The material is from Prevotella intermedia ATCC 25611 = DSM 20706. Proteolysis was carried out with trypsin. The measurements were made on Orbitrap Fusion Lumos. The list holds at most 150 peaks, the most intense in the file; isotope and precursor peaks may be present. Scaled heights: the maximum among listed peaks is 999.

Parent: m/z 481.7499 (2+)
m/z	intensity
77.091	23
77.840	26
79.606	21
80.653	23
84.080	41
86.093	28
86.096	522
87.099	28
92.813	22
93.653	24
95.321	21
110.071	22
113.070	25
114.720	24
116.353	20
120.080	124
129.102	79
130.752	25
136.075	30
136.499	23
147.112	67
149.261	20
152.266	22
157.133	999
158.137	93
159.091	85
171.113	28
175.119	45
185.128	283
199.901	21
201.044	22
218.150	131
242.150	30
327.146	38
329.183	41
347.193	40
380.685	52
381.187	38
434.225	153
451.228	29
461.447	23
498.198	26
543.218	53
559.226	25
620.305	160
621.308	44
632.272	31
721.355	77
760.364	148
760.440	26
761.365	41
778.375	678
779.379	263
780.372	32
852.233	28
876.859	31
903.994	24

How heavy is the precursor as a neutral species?
Applying (m/z − 1.00728) × 2 yields 961.485 Da.

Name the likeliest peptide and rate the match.
ALGTWSEAK
Probability correct: 99%
Could also be: nothing close

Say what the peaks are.
157.133 is a2, 778.375 is y7, 86.096 is imm L/I, 185.128 is b2, 779.379 is y7 13C, 620.305 is y5, 434.225 is y4, 760.364 is y7-H2O, 218.150 is y2, 158.137 is a2 13C, 159.091 is imm W, 129.102 is y1-H2O, 721.355 is y6, 147.112 is y1, 380.685 is y7-H2O++, 621.308 is y5 13C, 84.080 is imm K-NH3, 329.183 is y3-H2O, 761.365 is y7-H2O 13C, 347.193 is y3, 381.187 is y7-H2O++ 13C, 242.150 is b3, 87.099 is imm L/I 13C, 171.113 is int(LG)